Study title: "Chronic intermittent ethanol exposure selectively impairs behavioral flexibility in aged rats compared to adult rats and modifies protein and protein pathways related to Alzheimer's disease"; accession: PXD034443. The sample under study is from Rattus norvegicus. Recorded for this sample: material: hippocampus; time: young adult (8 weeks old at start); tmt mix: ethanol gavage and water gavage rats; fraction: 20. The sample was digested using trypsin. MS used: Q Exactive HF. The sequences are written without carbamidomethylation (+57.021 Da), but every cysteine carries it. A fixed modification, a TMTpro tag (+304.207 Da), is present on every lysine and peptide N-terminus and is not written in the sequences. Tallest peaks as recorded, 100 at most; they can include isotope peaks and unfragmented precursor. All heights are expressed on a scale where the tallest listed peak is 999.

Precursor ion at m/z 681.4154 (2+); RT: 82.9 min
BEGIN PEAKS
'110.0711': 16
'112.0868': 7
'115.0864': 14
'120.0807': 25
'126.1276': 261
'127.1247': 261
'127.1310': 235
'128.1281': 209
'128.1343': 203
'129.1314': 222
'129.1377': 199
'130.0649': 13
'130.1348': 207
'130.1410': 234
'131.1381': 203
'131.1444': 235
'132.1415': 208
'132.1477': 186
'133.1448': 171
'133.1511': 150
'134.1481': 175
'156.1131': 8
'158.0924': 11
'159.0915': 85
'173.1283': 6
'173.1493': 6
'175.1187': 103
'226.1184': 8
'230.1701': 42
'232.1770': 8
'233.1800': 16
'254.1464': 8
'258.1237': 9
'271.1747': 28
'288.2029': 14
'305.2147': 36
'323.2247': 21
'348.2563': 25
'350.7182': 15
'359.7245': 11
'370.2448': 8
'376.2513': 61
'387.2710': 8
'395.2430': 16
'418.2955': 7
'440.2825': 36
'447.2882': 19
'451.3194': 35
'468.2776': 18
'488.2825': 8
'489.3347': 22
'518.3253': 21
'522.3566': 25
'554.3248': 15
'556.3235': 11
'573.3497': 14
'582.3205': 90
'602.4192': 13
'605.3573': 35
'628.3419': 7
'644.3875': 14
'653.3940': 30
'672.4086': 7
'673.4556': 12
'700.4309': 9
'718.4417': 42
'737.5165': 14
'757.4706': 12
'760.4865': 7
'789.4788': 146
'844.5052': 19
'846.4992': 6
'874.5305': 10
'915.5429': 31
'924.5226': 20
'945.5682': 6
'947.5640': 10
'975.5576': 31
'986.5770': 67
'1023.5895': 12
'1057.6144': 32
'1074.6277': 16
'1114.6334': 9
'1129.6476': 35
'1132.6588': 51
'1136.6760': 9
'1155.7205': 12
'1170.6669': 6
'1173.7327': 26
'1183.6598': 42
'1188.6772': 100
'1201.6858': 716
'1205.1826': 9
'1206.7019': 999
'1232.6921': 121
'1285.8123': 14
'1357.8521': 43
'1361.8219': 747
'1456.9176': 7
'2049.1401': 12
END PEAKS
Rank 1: AAASLAWVLR
How sure: 99%
Formula: C57[13C]7H105N15[15N]2O15; Error: +0.8 ppm; Backbone bonds with an ion: 9 of 9; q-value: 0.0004; Taxon: Rattus norvegicus; Precursor neutral mass: 1360.816 Da; Residues the ladder does not order: none
Peak assignments: 112.0868: R-17 immonium | 126.1276: reporter ion | 127.1247: reporter ion | 127.1310: reporter ion | 128.1281: reporter ion | 128.1343: reporter ion | 129.1314: reporter ion | 129.1377: reporter ion | 130.1348: reporter ion | 130.1410: reporter ion | 131.1381: reporter ion | 131.1444: reporter ion | 132.1415: reporter ion | 132.1477: reporter ion | 133.1448: reporter ion | 133.1511: reporter ion | 134.1481: reporter ion | 158.0924: y1-17 | 159.0915: W immonium | 175.1187: y1 | 271.1747: y2-17 | 288.2029: y2 | 305.2147: tag ion | 348.2563: a1 | 370.2448: y3-17 | 376.2513: b1 | 387.2710: y3 | 447.2882: b2 | 518.3253: b3 | 556.3235: y4-17 | 573.3497: y4 | 605.3573: b4 | 644.3875: y5 | 672.4086: precursor-18^2 | 700.4309: b5-18 | 718.4417: b5 | 757.4706: y6 | 789.4788: b6 | 844.5052: y7 | 915.5429: y8 | 947.5640: a7 | 975.5576: b7 | 986.5770: y9 | 1074.6277: b8 | 1361.8219: precursor